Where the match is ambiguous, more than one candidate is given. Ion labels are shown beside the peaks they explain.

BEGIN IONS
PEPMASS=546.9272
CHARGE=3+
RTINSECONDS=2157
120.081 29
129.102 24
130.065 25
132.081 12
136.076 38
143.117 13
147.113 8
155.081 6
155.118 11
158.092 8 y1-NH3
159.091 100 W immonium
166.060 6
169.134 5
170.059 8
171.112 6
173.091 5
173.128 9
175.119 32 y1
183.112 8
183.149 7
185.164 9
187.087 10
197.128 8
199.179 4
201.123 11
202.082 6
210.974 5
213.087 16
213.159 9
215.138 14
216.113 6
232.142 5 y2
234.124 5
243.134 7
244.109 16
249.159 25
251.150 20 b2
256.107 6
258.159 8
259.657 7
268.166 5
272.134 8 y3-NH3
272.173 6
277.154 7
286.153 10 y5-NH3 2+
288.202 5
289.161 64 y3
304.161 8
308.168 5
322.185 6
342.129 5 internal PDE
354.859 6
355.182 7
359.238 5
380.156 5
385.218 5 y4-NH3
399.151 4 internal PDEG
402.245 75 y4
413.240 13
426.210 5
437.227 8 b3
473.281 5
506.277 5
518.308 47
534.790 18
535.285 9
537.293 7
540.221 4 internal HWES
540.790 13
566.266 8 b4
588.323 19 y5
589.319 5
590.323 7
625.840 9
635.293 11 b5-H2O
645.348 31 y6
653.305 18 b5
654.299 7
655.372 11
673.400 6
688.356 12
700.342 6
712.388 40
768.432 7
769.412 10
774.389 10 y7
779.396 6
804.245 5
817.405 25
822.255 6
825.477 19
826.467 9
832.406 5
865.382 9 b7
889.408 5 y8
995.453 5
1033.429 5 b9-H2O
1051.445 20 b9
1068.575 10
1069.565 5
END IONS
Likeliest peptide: IHWESPDEGWIGGR
Match confidence: 99%
PTMs: none | Theoretical neutral mass: 1637.7587 Da | Mass error: +0.7 ppm | Bond coverage: 12 of 13 | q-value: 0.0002 | Stretches of unproven order: I1-H2

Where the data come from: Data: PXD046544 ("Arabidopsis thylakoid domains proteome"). Sample organism: Arabidopsis thaliana. The study maps the protein composition of thylakoid membrane domains (grana, grana margins or connecting domain, curvature, stroma lamellae) in Arabidopsis. Thylakoids were fractionated by digitonin solubilisation and differential centrifugation, and fractions were analysed by shotgun proteomics. The two runs here are a grana and a stroma lamellae fraction. Recorded for this sample: strain: Col-0; genotype: wild type; material: thylakoid stroma lamellae fraction. The protease here was trypsin. Fragment spectra were generated by HCD and measured on Q Exactive.